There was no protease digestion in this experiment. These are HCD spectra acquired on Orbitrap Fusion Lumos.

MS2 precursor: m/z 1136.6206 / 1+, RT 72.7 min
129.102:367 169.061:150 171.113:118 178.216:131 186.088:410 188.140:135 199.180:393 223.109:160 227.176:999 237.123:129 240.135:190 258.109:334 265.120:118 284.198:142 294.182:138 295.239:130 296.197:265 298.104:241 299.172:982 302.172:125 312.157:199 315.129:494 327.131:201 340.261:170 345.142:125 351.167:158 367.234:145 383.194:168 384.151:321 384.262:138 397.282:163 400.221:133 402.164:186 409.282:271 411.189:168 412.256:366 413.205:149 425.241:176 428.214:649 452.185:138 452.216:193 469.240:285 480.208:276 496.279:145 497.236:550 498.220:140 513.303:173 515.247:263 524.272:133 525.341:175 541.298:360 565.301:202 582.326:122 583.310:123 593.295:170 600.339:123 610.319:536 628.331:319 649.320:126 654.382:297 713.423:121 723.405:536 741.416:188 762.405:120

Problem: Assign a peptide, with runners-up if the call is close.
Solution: IIIGQESITY
Certainty: confident, 99%
Not ruled out: none

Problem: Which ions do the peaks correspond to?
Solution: b2 at 227.176, b3 at 340.261, b4 at 397.282, b5 at 525.341, b6 at 654.382, b7 at 741.416, y2-H2O at 265.120, b7-H2O at 723.405, a2 at 199.180, a7 at 713.423

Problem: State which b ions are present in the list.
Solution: b2, b3, b4, b5, b6 and b7.

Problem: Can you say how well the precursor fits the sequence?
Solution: Error +0.7 ppm vs. calculated m/z 1136.6198.

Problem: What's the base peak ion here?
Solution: At m/z 227.176 the ion is b2, which denotes the first 2 residues (II), charge 1+.

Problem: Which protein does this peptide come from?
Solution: DNA damage-binding protein 1 (DDB1, Q16531), residues 230 to 239.